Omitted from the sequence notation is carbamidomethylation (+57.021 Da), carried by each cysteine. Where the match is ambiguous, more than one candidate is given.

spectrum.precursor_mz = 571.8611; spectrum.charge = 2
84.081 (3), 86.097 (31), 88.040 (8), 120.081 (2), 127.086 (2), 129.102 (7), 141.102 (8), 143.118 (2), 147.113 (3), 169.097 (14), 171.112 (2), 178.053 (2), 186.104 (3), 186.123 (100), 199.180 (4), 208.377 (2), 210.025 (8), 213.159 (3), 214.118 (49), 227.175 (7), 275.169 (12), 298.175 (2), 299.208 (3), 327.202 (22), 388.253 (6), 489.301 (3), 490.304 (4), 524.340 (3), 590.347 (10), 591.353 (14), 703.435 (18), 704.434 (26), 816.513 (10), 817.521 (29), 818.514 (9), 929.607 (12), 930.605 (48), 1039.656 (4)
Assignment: NVLLLTTIGAK
ID confidence: 99%
Modifications: none
Precursor mass error: +0.5 ppm
Bond coverage: 8 of 10
Organism: Amycolatopsis mediterranei
Precursor neutral mass: 1141.708 Da
Stretches of unproven order: N1-V2, G9-A10
Peak labels: 84.081: K-NH3 immonium, 86.097: L/I immonium, 129.102: y1-H2O, 143.118: internal-IG-CO, 147.113: y1, 171.112: internal-IG, 186.123: a2, 199.180: internal-LL-CO, 213.159: internal-VL, 214.118: b2, 227.175: internal-LL, 275.169: y3, 299.208: a3, 327.202: b3, 388.253: y4, 489.301: y5, 590.347: y6, 703.435: y7, 816.513: y8, 929.607: y9

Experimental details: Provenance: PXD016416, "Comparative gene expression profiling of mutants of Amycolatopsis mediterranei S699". The sample material stems from Amycolatopsis mediterranei S699. Recorded for this sample: material: cells. The peptides come from proteins digested with trypsin. The instrument in this experiment was Q Exactive.